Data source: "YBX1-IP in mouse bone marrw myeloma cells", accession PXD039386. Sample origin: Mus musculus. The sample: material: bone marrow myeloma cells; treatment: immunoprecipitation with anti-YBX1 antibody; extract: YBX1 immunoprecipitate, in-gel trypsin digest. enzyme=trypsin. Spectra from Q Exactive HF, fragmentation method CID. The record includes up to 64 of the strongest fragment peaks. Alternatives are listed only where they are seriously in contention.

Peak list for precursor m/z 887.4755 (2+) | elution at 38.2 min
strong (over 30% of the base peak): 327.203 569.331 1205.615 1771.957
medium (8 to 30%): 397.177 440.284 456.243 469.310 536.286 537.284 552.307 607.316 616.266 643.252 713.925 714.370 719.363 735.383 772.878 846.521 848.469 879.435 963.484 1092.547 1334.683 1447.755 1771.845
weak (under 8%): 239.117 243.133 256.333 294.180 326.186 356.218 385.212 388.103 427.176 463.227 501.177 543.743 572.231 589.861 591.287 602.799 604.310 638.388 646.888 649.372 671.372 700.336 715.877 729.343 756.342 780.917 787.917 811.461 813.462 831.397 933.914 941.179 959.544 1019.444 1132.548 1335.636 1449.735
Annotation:
y2 +FK 294.180
y4 +NQ 536.286
y5 +A 607.316
y6 +Q 735.383
y7 +L 848.469
y8 +D 963.484
y9 +E 1092.547
y10 +I 1205.615
y11 +E 1334.683
y12 +L 1447.755
y13 2+ +L 780.917
b3 +(cam)-GVL 327.203
b4 +L 440.284
b5 +E 569.331
b7 +IE 811.461
internal LE 243.133
internal LLE 356.218
Best hit: (cam)-GVLLEIEDLQANQFK (likely)